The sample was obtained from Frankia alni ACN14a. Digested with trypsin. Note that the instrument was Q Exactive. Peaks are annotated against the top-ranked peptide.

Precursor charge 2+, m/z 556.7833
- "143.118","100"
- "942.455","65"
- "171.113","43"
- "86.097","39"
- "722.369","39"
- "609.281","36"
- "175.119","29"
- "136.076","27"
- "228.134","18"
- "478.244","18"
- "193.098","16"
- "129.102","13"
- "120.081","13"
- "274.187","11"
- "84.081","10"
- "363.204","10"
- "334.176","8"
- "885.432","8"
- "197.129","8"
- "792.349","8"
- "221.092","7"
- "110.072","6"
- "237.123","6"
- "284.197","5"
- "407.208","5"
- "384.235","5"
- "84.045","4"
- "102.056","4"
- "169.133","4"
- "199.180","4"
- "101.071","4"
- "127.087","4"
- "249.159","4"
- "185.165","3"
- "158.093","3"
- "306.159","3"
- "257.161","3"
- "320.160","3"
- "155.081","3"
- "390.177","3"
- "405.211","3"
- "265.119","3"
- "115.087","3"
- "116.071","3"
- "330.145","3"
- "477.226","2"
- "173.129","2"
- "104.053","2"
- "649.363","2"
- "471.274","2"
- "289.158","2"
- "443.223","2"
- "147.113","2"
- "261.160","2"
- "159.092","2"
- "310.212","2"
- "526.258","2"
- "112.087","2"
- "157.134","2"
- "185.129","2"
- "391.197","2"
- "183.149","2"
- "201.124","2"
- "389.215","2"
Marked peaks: 143.12 = a(2) | 942.46 = y(8) | 171.11 = b(2) | 86.10 = L/I immonium | 722.37 = y(6) | 609.28 = y(5) | 175.12 = y(1) | 136.08 = Y immonium | 228.13 = b(3) | 478.24 = y(4) | 193.10 = int GY-CO | 363.20 = a(4) | 334.18 = int GYL | 885.43 = y(7) | 221.09 = int GY | 407.21 = y(3) | 158.09 = y(1)-NH3 | 306.16 = y(2) | 320.16 = int VGY | 390.18 = y(3)-NH3 | 104.05 = M immonium | 443.22 = y(7)²⁺ | 112.09 = R-NH3 immonium | 391.20 = b(4)
Proposed peptide: AVGYLMATMR, confident, 99%
Modifications: none | Formula: C48H81N13O13S2 | Monoisotopic mass: 1111.5518 Da | Error: +0.2 ppm | Bonds covered: 8 of 9 | Protein's organism: Frankia alni | Residues the ladder does not order: A1-V2